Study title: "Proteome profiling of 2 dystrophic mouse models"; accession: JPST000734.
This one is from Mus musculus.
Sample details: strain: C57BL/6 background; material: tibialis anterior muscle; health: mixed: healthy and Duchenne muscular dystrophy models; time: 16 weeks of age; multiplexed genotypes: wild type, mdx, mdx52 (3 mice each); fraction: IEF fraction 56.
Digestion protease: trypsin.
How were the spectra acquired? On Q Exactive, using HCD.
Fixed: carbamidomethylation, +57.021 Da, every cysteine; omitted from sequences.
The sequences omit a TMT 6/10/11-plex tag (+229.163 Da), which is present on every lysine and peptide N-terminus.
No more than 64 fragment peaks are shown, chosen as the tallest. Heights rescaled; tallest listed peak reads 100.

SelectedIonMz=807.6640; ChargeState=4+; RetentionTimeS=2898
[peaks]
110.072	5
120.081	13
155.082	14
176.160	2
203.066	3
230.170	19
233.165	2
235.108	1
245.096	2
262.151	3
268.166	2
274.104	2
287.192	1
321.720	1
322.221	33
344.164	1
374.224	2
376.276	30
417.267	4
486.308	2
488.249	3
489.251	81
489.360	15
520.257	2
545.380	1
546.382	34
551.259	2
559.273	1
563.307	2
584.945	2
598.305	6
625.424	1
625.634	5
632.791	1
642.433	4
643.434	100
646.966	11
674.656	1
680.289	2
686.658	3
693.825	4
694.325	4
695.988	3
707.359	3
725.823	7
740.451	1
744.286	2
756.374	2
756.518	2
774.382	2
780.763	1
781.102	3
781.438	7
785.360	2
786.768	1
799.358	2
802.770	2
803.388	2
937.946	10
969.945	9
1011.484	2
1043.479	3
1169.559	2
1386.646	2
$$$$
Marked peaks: 376.276 y1, 489.360 y2, 546.382 y3, 643.434 y4, 322.221 y4^2+, 756.518 y5, 287.192 b1, 374.224 b2, 489.251 b3, 774.382 b6, 520.257 b8^2+, 598.305 b9^2+, 803.388 b13^2+, 584.945 b14^3+, 969.945 b16^2+, 646.966 b16^3+, 1043.479 b17^2+, 695.988 b17^3+, 625.424 y4-18, 756.374 b6-18, 155.082 internal PG, 203.066 internal SD, 268.166 internal IPG, 274.104 internal SDA, 551.259 internal PSTHQ, 707.359 internal PSTHQR, 110.072 imm. H, 120.081 imm. F, 230.170 tag ion
Sequence: GSDPSTHQRPPSEM(+15.99)ADFLSDAIPGLK (confident)
PTMs: oxidation on M14
Formula: C134[13C]8H225N35[15N]2O46S
Monoisotopic mass: 3226.6334 Da
Error: -2.0 ppm
Cleavages seen: 15 of 25
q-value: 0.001
Protein: TBC1 domain family member 15 (Tbc1d15, Q9CXF4)
Location: 246-271
Protein's organism: Mus musculus
Neutral mass: 3226.627 Da
Residues whose order the peaks leave open: P4-T6, H7-Q8, P10-E13, A15-D16, L18-A21